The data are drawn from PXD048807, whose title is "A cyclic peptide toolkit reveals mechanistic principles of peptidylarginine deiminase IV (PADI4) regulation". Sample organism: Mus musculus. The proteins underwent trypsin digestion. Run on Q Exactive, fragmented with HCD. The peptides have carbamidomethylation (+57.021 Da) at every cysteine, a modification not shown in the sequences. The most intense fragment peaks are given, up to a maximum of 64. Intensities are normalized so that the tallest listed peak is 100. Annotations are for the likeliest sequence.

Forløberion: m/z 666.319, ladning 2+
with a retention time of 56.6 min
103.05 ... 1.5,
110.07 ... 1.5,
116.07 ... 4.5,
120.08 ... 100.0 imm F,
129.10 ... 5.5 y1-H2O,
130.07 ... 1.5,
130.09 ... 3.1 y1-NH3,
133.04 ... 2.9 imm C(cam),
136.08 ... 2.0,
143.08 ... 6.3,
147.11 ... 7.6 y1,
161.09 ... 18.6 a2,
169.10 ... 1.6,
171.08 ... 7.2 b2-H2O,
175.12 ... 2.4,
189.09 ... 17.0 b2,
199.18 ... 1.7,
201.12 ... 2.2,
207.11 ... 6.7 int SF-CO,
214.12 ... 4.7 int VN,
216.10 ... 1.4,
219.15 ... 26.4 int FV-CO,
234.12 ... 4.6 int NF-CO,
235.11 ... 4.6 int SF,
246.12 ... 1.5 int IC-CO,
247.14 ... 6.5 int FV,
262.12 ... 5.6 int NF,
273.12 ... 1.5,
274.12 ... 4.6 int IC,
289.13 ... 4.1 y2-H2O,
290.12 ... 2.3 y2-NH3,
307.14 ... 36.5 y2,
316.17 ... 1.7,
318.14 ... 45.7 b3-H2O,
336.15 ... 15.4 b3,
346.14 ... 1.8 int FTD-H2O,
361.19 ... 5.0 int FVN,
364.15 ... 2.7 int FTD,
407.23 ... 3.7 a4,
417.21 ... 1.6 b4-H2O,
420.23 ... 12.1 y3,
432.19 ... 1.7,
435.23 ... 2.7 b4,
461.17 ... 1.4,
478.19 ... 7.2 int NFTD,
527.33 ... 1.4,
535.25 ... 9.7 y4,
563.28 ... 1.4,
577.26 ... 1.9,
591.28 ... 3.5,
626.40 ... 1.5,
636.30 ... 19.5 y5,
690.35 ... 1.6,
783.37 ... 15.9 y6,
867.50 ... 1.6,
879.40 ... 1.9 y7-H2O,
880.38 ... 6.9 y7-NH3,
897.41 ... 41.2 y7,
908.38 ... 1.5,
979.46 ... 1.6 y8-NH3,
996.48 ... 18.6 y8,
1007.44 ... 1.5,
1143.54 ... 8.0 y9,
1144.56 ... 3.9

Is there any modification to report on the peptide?
No reportable modification.

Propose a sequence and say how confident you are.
{"TSFVNFTDICK": "confident"}

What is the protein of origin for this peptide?
Eukaryotic translation initiation factor 2 subunit 2 (Eif2s2, Q99L45), residues 215 to 225.

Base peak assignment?
m/z 120.08 corresponds to imm F, i.e. the immonium ion of phenylalanine.

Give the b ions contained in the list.
b2, b3 and b4.

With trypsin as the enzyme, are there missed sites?
Count: 0.